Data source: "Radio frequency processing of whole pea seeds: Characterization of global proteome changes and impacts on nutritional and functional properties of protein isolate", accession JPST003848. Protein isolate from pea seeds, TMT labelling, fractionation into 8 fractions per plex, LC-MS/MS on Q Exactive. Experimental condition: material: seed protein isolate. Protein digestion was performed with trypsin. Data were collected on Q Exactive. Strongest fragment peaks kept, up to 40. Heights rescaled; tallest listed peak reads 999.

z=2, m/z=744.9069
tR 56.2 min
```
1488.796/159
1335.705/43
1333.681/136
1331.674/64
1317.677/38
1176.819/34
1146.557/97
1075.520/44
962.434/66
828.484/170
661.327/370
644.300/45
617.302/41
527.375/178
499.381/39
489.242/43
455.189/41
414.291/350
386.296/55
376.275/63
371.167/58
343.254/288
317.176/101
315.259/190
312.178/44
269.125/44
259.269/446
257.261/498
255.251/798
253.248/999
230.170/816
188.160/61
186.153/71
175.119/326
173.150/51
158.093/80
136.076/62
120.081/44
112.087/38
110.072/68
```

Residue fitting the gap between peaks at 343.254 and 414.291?
With a residue mass of 71.037, alanine (A) matches the gap of 71.037.

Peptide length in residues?
Peptide length = 11 residues.

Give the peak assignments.
175.119 is y1 +R; 489.242 is y4 +GQE; 661.327 is y6 +TA; 962.434 is y8 +WD; 1075.520 is y9 +I; 1146.557 is y10 +A; 343.254 is b1 +(tmt)-L; 414.291 is b2 +A; 527.375 is b3 +I; 828.484 is b5 +WD; 158.093 is y1-NH3; 644.300 is y6-NH3; 315.259 is a1; 386.296 is a2; 499.381 is a3; 1488.796 is precursor; 112.087 is imm. R-NH3; 230.170 is tag ion

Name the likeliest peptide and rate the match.
(tmt)-LAIWDTAGQER
Estimated probability: 0.99

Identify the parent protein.
Ras- protein rabc1 (KIW84_061139, A0A9D4W255, Pisum sativum), residues 66 to 76; number of other genes with the same peptide: 2.

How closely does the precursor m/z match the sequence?
+3.8 ppm, based on a calculated m/z of 744.9040.

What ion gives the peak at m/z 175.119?
m/z 175.119 is labelled y1, which refers to the last residue (R), charge 1+.